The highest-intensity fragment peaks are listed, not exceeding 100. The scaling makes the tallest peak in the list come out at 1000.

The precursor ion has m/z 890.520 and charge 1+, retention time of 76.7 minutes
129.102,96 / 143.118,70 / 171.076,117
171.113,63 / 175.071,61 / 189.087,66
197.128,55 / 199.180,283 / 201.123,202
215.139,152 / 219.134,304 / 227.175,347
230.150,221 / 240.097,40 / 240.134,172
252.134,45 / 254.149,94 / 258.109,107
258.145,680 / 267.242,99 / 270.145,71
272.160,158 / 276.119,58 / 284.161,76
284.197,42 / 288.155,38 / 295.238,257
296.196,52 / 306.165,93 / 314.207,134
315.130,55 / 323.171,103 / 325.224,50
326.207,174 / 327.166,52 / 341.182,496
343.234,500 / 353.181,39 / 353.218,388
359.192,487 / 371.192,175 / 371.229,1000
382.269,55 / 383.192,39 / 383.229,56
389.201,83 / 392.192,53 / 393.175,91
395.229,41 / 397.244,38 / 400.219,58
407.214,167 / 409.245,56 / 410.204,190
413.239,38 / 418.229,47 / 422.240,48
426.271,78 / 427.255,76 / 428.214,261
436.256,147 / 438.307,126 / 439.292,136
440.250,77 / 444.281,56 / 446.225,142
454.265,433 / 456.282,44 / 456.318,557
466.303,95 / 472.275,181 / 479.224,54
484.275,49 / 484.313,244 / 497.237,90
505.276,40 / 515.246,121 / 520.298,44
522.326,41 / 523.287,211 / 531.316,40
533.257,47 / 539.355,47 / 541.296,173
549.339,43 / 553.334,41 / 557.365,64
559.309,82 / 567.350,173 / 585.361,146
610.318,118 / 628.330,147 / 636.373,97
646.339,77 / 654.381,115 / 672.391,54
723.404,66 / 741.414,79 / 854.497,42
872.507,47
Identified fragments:
* 219.134 = y2
* 306.165 = y3
* 407.214 = y4
* 520.298 = y5
* 227.175 = b2
* 314.207 = b3
* 371.229 = b4
* 484.313 = b5
* 585.361 = b6
* 672.391 = b7
* 201.123 = y2-H2O
* 288.155 = y3-H2O
* 389.201 = y4-H2O
* 559.309 = y6-H2O
* 646.339 = y7-H2O
* 353.218 = b4-H2O
* 466.303 = b5-H2O
* 567.350 = b6-H2O
* 654.381 = b7-H2O
* 741.414 = b8-H2O
* 199.180 = a2
* 343.234 = a4
* 456.318 = a5
* 557.365 = a6
* 872.507 = p-H2O
* 240.134 = int(LSG-H2O)
* 254.149 = int(GIT-H2O)
* 258.109 = int(TSS-H2O)
* 258.145 = int(LSG)
* 272.160 = int(GIT)
* 276.119 = int(TSS)
* 359.192 = int(SGIT)
Best candidate: ILSGITSSL (0.99)
Modifications: none; Elemental formula: C39H71N9O14; Cleavages seen: 6 of 8; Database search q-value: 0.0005; Protein: Aquaporin-1 (AQP1, P29972); Precursor neutral mass: 889.513 Da; Order not shown by the fragments: S8-L9

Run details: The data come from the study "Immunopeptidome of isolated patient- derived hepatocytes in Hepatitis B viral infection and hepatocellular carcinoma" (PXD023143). organism=Homo sapiens. Sample details: extract: HLA-I bound peptides (immunoprecipitation). Digestion protocol: none (no protease). Measured on Orbitrap Fusion Lumos (HCD).